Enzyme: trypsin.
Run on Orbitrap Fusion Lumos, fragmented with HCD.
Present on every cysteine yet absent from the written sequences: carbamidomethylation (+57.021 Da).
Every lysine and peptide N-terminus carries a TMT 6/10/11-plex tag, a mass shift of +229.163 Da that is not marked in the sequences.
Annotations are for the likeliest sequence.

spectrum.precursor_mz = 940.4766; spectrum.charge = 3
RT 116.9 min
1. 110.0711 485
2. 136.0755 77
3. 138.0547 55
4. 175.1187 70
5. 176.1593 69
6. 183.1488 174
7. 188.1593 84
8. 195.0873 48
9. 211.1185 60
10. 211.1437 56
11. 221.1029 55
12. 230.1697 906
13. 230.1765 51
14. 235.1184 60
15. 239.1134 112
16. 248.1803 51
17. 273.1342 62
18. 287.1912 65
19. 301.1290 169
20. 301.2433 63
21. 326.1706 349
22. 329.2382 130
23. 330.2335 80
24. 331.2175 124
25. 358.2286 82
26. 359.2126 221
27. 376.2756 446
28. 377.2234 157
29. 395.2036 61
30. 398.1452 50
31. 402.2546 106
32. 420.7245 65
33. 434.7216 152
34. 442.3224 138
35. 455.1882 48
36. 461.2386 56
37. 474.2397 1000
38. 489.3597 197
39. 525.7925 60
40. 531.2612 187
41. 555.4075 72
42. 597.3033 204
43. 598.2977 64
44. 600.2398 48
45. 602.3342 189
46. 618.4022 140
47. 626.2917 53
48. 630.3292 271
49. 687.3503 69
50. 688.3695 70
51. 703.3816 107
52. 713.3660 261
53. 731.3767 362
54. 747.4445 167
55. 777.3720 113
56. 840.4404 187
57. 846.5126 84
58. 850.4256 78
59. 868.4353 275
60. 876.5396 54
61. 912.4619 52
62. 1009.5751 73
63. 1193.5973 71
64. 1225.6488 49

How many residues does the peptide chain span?
Number of residues: 20.

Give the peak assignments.
H immonium at 110.07, Y immonium at 136.08, PI-CO internal at 183.15, TH-CO internal at 211.12, PI internal at 211.14, TH-H2O internal at 221.10, cleaved tag at 230.17, HP internal at 235.12, TH internal at 239.11, YH-CO internal at 273.13, YH internal at 301.13, PID internal at 326.17, a1 at 331.22, b1 at 359.21, y1 at 376.28, GVTH internal at 395.20, b6²⁺ at 434.72, HTTD internal at 455.19, b2 at 474.24, y2 at 489.36, b3 at 531.26, b9²⁺ at 597.30, a4 at 602.33, y3 at 618.40, PIDYH internal at 626.29, b4 at 630.33, a5 at 703.38, b5-H2O at 713.37, b5 at 731.38, y4 at 747.44, a6 at 840.44, y5 at 846.51, b6-H2O at 850.43, b6 at 868.44, y6 at 1009.58, b9 at 1193.60, y8 at 1225.65

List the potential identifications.
* EN[+0.9840]GVTHPIDYHTTDYVEEIK (very high, 99%)

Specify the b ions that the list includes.
b1, b2, b3, b4, b5, b6 and b9.